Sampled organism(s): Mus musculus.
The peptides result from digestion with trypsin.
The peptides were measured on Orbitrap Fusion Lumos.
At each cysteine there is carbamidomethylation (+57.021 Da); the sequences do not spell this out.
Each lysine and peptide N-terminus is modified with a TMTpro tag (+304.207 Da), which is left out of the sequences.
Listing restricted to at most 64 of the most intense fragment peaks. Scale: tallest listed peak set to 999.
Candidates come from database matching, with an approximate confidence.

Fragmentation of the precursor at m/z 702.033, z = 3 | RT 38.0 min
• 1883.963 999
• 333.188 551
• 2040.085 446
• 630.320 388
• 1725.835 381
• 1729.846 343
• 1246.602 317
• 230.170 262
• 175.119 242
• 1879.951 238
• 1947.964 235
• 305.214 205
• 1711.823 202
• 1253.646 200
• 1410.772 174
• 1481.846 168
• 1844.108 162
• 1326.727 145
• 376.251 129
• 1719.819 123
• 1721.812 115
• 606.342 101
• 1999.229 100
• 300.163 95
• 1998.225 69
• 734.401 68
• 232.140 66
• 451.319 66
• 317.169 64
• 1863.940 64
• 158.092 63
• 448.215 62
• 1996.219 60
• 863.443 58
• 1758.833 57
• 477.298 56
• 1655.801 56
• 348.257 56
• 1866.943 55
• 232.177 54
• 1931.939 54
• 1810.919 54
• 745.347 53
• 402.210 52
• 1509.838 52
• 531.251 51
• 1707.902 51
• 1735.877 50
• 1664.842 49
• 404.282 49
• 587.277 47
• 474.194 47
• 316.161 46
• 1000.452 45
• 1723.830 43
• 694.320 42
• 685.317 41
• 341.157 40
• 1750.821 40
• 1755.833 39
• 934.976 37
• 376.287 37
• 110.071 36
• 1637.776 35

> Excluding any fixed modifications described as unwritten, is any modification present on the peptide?
Yes. Reportable: oxidation on M9.

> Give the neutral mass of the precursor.
Mass (neutral) 2103.077 Da, computed as (m/z − 1.00728) × 3.

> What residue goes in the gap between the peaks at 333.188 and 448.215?
The gap comes to 115.027. The residue that fits is aspartate (D), residue mass 115.027.

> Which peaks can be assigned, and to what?
y1 175.119, y3 333.188, y4 448.215, y6 694.320, b1 376.251, b2 477.298, b3 606.342, b4 734.401, b5 863.443, b7 1410.772, b8 1509.838, y1-17 158.092, y3-17 316.161, y5-64 531.251, y6-64 630.320, y7-64 745.347, y12-64 1664.842, y12-17 1711.823, b10-64 1707.902, a1 348.257, a8 1481.846, intact tag 305.214

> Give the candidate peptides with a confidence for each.
ATEQEKDVM[Oxidation]DSAR
How sure: high, 99%
Lower-ranked matches: none